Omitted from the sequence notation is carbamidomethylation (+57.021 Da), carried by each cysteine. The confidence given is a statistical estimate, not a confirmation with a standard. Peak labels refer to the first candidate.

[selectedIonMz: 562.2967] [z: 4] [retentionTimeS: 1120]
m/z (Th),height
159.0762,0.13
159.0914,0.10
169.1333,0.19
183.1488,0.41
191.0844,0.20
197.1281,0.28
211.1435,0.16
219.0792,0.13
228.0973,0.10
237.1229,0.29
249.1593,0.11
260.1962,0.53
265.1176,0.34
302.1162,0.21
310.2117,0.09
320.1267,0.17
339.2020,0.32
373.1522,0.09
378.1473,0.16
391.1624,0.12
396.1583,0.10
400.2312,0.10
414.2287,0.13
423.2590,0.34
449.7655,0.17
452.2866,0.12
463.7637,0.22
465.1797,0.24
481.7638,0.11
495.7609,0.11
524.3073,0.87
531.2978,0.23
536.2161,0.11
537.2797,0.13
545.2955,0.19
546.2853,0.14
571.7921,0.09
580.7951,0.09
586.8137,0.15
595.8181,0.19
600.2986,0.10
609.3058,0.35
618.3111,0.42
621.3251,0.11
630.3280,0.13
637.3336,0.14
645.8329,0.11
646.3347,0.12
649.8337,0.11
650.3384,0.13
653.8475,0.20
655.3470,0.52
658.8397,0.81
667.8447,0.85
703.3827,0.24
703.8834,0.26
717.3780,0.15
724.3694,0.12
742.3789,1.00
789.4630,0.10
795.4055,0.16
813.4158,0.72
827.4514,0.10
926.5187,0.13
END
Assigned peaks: y2 +LK (260.20); y3 +Y (423.26); y4 +T (524.31); y5 +M (655.35); y6 +S (742.38); y7 +A (813.42); b2 +VP (197.13); b3 +I (310.21); b7 (789.46); b8 +H (926.52); b8^2+ (463.76); b9^2+ +Y (545.30); b10^2+ +T (595.82); b12^2+ +SG (667.84); b13^2+ +V (717.38); y5-H2O (637.33); y6-H2O (724.37); y7-H2O (795.41); b10-H2O^2+ (586.81); b11-H2O^2+ (630.33); b12-H2O^2+ (658.84); a2 (169.13); int(AS) (159.08); int(PI-CO) (183.15); int(SM-CO) (191.08); int(PI) (211.14); int(SM) (219.08); int(YT-CO) (237.12); int(YT) (265.12); int(SMT-H2O) (302.12); int(SMT) (320.13); int(PIQ) (339.20); int(MTY-H2O) (378.15); int(ASMT) (391.16); int(MTY) (396.16); int(PIQL) (452.29)
Leading candidate: VPIQLHTHYTSGVASMTYLK
P(correct): 99%
Alternatives: none found
Modifications: none; Order not fixed by the main ion series: V1-P2, Q4-T7, S11-G12, L19-K20

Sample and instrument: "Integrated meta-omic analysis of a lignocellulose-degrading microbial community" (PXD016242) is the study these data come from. The sample: organism: SEM1b microbial consortium (Ruminiclostridium thermocellum, Coprothermobacter proteolyticus, Methanothermobacter thermautotrophicus and others); material: cells from culture; medium: spruce cellulose medium; time: 18 h. Proteins were digested with trypsin. Spectra were acquired by HCD fragmentation; the instrument was Q Exactive.